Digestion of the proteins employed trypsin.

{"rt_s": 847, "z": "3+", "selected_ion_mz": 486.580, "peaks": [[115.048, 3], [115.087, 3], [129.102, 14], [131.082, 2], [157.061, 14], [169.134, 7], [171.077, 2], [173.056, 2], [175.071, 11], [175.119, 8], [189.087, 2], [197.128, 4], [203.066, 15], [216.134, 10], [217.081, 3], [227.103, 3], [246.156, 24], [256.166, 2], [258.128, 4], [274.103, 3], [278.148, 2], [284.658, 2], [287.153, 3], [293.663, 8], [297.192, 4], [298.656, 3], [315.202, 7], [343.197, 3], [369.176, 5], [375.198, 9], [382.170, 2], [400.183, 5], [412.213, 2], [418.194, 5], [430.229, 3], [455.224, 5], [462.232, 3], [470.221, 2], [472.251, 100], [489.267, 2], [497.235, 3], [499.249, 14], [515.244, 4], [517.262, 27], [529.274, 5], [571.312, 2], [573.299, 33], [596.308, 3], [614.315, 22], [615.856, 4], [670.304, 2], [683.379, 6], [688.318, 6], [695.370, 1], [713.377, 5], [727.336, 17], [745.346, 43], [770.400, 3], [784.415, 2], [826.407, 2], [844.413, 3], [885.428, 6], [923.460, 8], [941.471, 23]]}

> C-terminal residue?
The residue is arginine (R).

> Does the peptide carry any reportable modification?
No, nothing to report.

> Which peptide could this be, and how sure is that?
{"SDSKVPVGDTPEAR": 0.99}

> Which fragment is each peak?
int(VP-CO) = 169.134 | int(GD) = 173.056 | a2+ = 175.071 | y1+ = 175.119 | int(DT-CO) = 189.087 | int(VP) = 197.128 | b2+ = 203.066 | int(SK) = 216.134 | int(DT) = 217.081 | int(PE) = 227.103 | y2+ = 246.156 | int(GDT) = 274.103 | y5-H2O++ = 278.148 | y5++ = 287.153 | int(SKV-H2O) = 297.192 | b6-H2O++ = 298.656 | int(SKV) = 315.202 | int(PVGD) = 369.176 | y3+ = 375.198 | b4-H2O+ = 400.183 | b4+ = 418.194 | int(DSKV) = 430.229 | y4-NH3+ = 455.224 | y9-H2O++ = 462.232 | int(PVGDT) = 470.221 | y4+ = 472.251 | a5+ = 489.267 | b5-H2O+ = 499.249 | b5+ = 517.262 | y5+ = 573.299 | b6-H2O+ = 596.308 | b6+ = 614.315 | b7-H2O+ = 695.370 | b7+ = 713.377 | y7-H2O+ = 727.336 | y7+ = 745.346 | b8+ = 770.400 | y8-H2O+ = 826.407 | y8+ = 844.413 | b9+ = 885.428 | y9-H2O+ = 923.460 | y9+ = 941.471